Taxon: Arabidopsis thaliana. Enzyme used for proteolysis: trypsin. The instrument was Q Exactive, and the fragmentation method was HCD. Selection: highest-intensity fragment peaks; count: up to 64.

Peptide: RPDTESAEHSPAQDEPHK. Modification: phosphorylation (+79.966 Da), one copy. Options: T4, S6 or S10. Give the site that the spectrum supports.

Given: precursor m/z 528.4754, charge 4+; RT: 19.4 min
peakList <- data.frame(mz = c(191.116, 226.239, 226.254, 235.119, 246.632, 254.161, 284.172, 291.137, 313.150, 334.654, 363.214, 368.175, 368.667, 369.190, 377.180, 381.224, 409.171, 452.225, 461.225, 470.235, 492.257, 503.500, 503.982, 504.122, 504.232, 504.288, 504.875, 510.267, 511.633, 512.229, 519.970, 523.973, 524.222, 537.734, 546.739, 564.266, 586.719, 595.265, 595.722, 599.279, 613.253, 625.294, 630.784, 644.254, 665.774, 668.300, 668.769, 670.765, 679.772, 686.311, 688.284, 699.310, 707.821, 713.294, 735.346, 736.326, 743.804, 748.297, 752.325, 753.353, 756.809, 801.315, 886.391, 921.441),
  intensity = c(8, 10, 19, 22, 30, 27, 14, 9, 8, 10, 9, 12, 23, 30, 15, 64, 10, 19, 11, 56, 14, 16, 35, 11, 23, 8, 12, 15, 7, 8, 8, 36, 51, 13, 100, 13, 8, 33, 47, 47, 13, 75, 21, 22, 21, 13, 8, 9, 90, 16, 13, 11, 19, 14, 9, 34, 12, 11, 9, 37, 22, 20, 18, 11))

A modification at S10 accounts for b(6)+ at 686.311, y(12)++ at 713.294 and b(8)+ at 886.391, whereas one at S6 does not. S10 fits b(4)+ at 470.235, b(5)+ at 599.279 and y(13)++ at 756.809; the alternative, T4, fails to. The position is S10, as in RPDTESAEHS[Phospho]PAQDEPHK.

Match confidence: firm, 99%
Peak labels:
191.116	y(3)++
235.119	internal PH
246.632	y(4)-H2O++
254.161	b(2)+
284.172	y(2)+
291.137	b(5)-H2O++
313.150	y(5)++
334.654	b(6)-H2O++
363.214	y(3)-H2O+
368.175	y(6)-H2O++
368.667	y(6)-NH3++
369.190	b(3)+
377.180	y(6)++
381.224	y(3)+
409.171	y(10)+++
452.225	b(4)-H2O+
461.225	y(8)++
470.235	b(4)+
492.257	y(4)-H2O+
503.982	precursor-H3PO4++++
504.232	precursor-H3PO4++++ 13C
504.875	y(13)+++
510.267	y(4)+
512.229	b(9)++
523.973	precursor-H2O++++
524.222	precursor-NH3++++
546.739	b(10)-H3PO4++
564.266	y(10)-H3PO4++
586.719	b(10)-H2O++
595.265	b(11)-H3PO4++
595.722	b(10)++
599.279	b(5)+
613.253	y(10)++
625.294	y(5)+
630.784	b(12)-H3PO4++
644.254	b(11)++
668.300	b(6)-H2O+
668.769	y(11)-H2O++
670.765	b(12)-H2O++
679.772	b(12)++
686.311	b(6)+
707.821	y(13)-H3PO4++
713.294	y(12)++
735.346	y(6)-H2O+
736.326	y(6)-NH3+
743.804	b(13)++
748.297	y(13)-NH3++
752.325	b(14)-H3PO4++
753.353	y(6)+
756.809	y(13)++
801.315	b(14)++
886.391	b(8)+
921.441	y(8)+